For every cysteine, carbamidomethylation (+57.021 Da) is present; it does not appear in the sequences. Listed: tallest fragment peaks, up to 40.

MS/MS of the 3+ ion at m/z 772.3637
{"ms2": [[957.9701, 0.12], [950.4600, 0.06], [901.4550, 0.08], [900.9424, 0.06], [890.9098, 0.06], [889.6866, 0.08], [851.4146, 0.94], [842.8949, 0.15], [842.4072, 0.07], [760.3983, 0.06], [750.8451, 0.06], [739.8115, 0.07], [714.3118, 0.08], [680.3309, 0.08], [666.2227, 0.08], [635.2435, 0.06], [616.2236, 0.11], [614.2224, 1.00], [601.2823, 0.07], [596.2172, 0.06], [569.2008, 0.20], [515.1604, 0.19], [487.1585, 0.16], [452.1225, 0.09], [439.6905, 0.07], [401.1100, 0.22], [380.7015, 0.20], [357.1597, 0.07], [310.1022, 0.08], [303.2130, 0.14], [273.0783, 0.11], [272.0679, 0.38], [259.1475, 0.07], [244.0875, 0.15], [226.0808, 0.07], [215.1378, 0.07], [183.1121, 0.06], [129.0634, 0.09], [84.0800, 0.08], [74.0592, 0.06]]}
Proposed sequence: [Gln->pyro-Glu]-QCENVCPNDTIQIVQDDKR, 90%
Modified residues: cyclisation to pyroglutamate on the N-terminus
Calculated monoisotopic mass: 2314.0318 Da
Intensity explained: 68%
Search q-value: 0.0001
Precursor neutral mass: 2314.069 Da
Fragment ions:
ion	m/z
b5	614.2224
y14^2+	851.4146
b2	272.0679
b3	401.1100
y6^2+	380.7015
b4	515.1604
a4	487.1585
y14-NH3^2+	842.8949
y2	303.2130
y16^2+	957.9701
imm K-NH3	84.0800
internal VCP	357.1597
internal TI	215.1378
y14-H2O^2+	842.4072
y15^2+	900.9424
y6	760.3983
imm T	74.0592
b5-H2O	596.2172

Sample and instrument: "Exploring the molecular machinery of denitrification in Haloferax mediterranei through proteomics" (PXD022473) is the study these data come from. In terms of species, the sample is from Haloferax mediterranei ATCC 33500. Proteolysis: trypsin. These are CID spectra.